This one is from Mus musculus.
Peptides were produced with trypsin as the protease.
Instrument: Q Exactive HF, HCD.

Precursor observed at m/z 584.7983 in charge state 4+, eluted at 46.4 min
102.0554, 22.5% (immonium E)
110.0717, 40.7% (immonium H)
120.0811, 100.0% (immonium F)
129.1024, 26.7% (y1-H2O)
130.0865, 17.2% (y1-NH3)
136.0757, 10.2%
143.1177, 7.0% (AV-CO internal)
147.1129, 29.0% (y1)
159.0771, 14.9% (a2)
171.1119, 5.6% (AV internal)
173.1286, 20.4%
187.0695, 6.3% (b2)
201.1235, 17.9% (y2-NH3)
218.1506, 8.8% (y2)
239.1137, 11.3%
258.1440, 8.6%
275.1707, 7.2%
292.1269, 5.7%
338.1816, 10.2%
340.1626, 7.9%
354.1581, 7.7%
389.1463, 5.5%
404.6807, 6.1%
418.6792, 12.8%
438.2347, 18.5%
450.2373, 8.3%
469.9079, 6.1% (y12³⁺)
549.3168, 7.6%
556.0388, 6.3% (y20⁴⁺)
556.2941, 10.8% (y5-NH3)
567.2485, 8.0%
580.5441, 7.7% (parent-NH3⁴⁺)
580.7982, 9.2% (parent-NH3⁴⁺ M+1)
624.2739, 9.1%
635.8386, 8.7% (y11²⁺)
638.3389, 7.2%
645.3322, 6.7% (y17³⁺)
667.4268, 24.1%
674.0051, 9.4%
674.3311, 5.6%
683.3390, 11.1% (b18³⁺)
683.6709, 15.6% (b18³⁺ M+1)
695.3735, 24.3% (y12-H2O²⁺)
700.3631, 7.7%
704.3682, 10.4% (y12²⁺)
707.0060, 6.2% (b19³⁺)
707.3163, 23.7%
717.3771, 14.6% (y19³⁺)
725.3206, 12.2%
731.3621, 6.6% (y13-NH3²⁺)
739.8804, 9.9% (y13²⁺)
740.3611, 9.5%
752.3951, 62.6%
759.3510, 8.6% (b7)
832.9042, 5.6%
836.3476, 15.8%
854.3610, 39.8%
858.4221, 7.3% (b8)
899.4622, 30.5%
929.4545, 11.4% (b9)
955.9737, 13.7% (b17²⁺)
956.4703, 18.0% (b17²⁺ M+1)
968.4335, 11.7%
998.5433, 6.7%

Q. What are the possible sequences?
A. DACLREAVAHENNRALFHAAK
Probability correct: 0.99
Other candidates: none